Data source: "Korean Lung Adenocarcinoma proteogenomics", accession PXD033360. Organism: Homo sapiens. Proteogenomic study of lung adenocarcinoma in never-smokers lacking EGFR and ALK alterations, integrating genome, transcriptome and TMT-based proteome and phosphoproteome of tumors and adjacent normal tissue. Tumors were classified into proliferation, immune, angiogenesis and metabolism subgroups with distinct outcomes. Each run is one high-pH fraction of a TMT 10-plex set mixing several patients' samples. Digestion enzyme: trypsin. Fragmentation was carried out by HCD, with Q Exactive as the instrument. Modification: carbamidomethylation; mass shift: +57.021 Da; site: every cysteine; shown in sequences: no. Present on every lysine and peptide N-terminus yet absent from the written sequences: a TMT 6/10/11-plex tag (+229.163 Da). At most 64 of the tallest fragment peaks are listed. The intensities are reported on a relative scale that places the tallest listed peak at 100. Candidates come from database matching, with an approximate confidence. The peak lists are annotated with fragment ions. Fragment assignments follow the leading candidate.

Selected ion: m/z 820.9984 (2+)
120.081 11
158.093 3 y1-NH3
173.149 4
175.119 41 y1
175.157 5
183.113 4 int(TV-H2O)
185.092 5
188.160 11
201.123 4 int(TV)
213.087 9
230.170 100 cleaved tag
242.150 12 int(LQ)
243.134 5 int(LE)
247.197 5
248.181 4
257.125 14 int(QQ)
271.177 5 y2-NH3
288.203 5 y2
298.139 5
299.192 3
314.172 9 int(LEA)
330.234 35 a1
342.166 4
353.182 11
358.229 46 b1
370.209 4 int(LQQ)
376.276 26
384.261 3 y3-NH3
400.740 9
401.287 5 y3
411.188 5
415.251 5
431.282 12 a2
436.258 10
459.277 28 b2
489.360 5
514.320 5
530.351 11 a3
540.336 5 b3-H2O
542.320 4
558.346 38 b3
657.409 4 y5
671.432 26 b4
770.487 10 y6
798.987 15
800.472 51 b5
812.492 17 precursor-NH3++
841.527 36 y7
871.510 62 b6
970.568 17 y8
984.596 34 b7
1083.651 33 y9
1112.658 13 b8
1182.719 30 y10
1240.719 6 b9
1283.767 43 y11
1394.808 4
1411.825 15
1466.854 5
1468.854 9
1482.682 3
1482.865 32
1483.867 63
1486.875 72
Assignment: QTVLEALQQLIR
Confidence in the match: 99%
Theoretical neutral mass: 1639.9824 Da
Bonds covered: 11 of 11
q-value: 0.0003
Protein match: Ubiquitin carboxyl-terminal hydrolase BAP1 (BAP1, Q92560)
Taxon: Homo sapiens
Order not fixed by the main ion series: none